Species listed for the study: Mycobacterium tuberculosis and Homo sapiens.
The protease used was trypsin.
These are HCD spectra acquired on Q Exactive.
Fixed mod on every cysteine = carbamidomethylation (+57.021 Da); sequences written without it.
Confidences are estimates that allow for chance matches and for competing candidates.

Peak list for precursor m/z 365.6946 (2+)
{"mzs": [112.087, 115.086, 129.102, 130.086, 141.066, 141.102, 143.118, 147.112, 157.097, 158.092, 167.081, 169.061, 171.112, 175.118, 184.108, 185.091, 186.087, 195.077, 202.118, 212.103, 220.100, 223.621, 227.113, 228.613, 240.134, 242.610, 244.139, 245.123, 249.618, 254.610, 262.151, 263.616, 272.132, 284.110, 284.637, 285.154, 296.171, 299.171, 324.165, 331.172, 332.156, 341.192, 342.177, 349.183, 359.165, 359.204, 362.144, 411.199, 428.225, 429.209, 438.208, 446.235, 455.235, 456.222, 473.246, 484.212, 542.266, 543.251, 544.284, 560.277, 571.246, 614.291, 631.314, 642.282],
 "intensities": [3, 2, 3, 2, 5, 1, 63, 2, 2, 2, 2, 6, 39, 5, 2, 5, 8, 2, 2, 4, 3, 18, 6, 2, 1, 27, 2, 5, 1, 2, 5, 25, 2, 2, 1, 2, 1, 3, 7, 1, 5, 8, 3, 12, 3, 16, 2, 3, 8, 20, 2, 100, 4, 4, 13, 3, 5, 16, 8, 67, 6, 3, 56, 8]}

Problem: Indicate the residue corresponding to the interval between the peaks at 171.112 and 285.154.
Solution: With a residue mass of 114.043, asparagine (N) matches the gap of 114.042.

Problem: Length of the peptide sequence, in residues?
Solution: The peptide is 7 residues long.

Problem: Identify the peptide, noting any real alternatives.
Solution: VANPSRS
Est. probability: 0.99
Other possibilities: none found

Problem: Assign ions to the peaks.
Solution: 112.087 [imm R-NH3] | 143.118 [a2+] | 157.097 [internal PS-CO] | 158.092 [internal AN-CO] | 167.081 [internal PS-H2O] | 171.112 [b2+] | 184.108 [internal NP-CO] | 185.091 [internal PS] | 186.087 [internal AN] | 212.103 [internal NP] | 223.621 [y4++] | 244.139 [y2-H2O+] | 245.123 [y2-NH3+] | 262.151 [y2+] | 272.132 [y5-NH3++] | 285.154 [b3+] | 331.172 [y3-H2O+] | 332.156 [y3-NH3+] | 341.192 [internal PSR] | 349.183 [y3+] | 428.225 [y4-H2O+] | 429.209 [y4-NH3+] | 446.235 [y4+] | 455.235 [internal NPSR] | 542.266 [y5-H2O+] | 543.251 [y5-NH3+] | 560.277 [y5+] | 614.291 [y6-NH3+] | 631.314 [y6+]

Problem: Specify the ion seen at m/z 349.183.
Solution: The annotation at m/z 349.183 is y3+, which stands for the last 3 residues (SRS), charge 1+.